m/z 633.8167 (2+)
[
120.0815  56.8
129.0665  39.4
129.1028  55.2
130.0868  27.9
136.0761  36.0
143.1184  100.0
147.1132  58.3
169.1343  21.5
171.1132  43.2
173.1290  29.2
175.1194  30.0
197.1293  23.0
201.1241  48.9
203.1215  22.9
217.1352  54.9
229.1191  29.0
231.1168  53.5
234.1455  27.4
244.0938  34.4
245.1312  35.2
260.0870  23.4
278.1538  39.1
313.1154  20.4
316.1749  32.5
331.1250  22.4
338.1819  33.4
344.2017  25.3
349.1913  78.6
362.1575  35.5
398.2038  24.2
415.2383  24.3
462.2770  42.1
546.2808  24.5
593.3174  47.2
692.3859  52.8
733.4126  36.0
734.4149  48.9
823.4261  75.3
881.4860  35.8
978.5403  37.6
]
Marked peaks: 147.1132 = y1 | 278.1538 = y2 | 349.1913 = y3 | 462.2770 = y4 | 593.3174 = y5 | 692.3859 = y6 | 823.4261 = y7 | 129.0665 = b2 | 244.0938 = b3 | 331.1250 = b4 | 129.1028 = y1-H2O | 130.0868 = y1-NH3 | 338.1819 = y6-NH3²⁺ | 313.1154 = b4-H2O | 260.0870 = internal-GDS | 344.2017 = internal-LMV | 362.1575 = internal-MVM | 415.2383 = internal-VMIA
Ranked matches:
* AGDSLMVMIAMK - 0.99
Mass error: +0.5 ppm | Matched intensity: 46% | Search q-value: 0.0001 | From protein: Methylcrotonoyl-CoA carboxylase subunit alpha, mitochondrial (MCCC1, Q96RQ3) | Residues: 670-681 | Measured neutral mass: 1265.619 Da

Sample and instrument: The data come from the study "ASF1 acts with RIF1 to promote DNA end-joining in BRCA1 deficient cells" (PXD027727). The sample was prepared from Homo sapiens. Sample details: strain: HEK293T; material: cells; genotype: SFB tag knock-in at endogenous RIF1 N-terminus; treatment: bait: SFB-RIF1; extract: soluble fraction, tandem affinity purification. Digest: trypsin. Fragmentation: HCD; instrument: Q Exactive HF.